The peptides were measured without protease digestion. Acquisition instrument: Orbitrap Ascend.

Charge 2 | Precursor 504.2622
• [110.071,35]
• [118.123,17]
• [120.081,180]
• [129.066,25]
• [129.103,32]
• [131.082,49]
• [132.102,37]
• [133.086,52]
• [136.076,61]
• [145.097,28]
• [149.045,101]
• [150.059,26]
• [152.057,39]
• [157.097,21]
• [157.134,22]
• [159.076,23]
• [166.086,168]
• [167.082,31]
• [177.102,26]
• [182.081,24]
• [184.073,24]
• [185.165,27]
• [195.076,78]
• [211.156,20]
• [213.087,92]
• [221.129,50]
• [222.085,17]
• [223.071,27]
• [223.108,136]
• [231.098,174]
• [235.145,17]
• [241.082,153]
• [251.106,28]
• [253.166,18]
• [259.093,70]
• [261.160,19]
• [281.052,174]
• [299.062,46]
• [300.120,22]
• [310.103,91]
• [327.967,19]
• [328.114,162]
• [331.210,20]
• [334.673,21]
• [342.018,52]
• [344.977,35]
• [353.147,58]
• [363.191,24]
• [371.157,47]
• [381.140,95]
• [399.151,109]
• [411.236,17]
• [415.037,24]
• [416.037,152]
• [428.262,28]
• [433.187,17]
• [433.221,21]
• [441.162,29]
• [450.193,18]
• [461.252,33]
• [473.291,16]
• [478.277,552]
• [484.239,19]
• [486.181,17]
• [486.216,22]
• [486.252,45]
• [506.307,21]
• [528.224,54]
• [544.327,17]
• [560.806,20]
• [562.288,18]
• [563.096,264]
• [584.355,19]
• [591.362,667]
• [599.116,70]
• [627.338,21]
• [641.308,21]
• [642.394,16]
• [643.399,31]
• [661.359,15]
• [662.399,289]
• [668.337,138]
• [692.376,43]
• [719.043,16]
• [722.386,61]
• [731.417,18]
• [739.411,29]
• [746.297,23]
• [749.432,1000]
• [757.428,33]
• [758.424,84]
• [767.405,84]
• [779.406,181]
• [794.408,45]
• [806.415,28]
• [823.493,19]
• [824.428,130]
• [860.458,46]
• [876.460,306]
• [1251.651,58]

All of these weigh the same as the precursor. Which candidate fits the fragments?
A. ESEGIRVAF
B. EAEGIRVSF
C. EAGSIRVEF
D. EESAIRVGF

Pick D, EESAIRVGF. The matched b and y ions number 2 for A, 1 for B, 1 for C and 7 for D.

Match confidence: very high, 99%
Peak identities:
immonium F 120.081
int. VG-CO 129.103
int. SA-CO 131.082
int. VG 157.097
int. SA 159.076
y1 166.086
y2 223.108
a2 231.098
b2-H2O 241.082
b2 259.093
b3-H2O 328.114
b6-H2O++ 334.673
b4-H2O 399.151
int. SAIR 428.262
y4-NH3 461.252
y4 478.277
y5 591.362
y6 662.399
b6-H2O 668.337
y7-H2O 731.417
y7 749.432
b7-H2O 767.405
b8-H2O 824.428
y8-H2O 860.458
Looks chimeric with: MPSGEFARI/2 at m/z 504.25, with y1 132.102, y4 506.307, y6 692.376, y7 779.406, y8 876.460